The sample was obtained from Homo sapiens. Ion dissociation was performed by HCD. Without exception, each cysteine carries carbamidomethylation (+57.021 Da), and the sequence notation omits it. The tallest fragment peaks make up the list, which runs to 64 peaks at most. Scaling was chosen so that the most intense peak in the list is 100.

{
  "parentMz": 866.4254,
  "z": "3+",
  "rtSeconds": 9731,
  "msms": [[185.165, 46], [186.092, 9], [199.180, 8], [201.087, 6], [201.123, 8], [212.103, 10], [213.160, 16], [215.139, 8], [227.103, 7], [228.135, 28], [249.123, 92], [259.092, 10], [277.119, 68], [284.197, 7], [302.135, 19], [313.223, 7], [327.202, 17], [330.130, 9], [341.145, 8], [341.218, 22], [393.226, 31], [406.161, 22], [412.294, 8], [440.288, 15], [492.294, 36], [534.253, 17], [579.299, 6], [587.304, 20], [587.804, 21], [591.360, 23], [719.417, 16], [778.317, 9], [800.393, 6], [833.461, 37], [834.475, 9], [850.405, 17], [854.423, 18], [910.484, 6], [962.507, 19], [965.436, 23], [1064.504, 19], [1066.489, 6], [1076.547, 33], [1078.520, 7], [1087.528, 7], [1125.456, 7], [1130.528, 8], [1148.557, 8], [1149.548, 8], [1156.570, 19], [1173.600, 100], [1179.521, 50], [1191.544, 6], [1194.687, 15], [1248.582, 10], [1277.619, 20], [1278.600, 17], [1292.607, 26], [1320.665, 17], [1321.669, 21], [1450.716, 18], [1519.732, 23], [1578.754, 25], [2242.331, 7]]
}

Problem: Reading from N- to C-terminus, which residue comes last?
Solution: Arginine, written R.

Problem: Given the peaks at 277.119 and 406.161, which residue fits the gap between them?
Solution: Spacing 129.042 -> glutamate (E), residue mass 129.043.

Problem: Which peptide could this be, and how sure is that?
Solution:
1. FEEASDVIKEEFPNENQVVFAR - 99%

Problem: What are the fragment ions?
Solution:
int VI-CO	185.165
int EA	201.087
int PN	212.103
int VI	213.160
int QV	228.135
a2	249.123
int EE	259.092
b2	277.119
int SDV	302.135
int QVV	327.202
int EEA	330.130
int PNE	341.145
y3	393.226
b3	406.161
y4	492.294
int KEEF	534.253
y10^2+	587.304
y10^2+ isotope	587.804
y5	591.360
y6	719.417
b7	778.317
y7	833.461
y15^2+	910.484
y8	962.507
y9	1076.547
b10-H2O	1130.528
b10	1148.557
y10-NH3	1156.570
y10	1173.600
y11	1320.665
y11 isotope	1321.669
y13	1578.754

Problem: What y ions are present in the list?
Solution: y3, y4, y5, y6, y7, y8, y9, y10, y11, y13 and y15.

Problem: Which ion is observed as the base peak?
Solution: The identity of the m/z 1173.600 peak is y10: the last 10 residues (PNENQVVFAR), charge 1+.

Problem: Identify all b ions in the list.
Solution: b2, b3, b7 and b10.